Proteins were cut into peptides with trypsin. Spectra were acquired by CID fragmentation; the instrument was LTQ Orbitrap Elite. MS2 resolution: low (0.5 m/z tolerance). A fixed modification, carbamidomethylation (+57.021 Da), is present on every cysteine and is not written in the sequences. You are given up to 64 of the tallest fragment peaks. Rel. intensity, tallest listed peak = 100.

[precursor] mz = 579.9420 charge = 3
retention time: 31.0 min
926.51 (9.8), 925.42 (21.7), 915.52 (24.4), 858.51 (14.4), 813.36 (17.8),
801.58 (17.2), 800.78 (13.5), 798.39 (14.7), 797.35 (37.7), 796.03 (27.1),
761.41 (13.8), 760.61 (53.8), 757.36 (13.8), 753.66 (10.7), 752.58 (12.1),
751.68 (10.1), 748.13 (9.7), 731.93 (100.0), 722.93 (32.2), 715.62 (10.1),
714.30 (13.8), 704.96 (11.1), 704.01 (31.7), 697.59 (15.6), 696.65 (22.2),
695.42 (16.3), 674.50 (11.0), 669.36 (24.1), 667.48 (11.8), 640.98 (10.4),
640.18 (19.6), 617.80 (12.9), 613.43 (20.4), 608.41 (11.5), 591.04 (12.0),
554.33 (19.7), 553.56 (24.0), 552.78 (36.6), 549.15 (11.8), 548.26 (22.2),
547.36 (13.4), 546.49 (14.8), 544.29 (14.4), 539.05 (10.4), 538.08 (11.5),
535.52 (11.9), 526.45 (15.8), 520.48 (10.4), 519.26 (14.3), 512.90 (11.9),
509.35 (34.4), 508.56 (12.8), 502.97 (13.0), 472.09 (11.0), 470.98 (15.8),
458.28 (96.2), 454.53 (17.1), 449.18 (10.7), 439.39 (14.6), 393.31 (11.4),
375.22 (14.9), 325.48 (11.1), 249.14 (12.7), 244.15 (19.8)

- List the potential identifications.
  {"M[Oxidation]ALNHMVQQDYFPK": "95%"}

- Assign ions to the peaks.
  244.15 → y2
554.33 → y4
669.36 → y5
797.35 → y6
925.42 → y7
512.90 → y8++
704.01 → y11++
760.61 → y12++
796.03 → y13++
714.30 → b6
813.36 → b7
535.52 → b9++
674.50 → b11++
798.39 → y6 13C
926.51 → y7 13C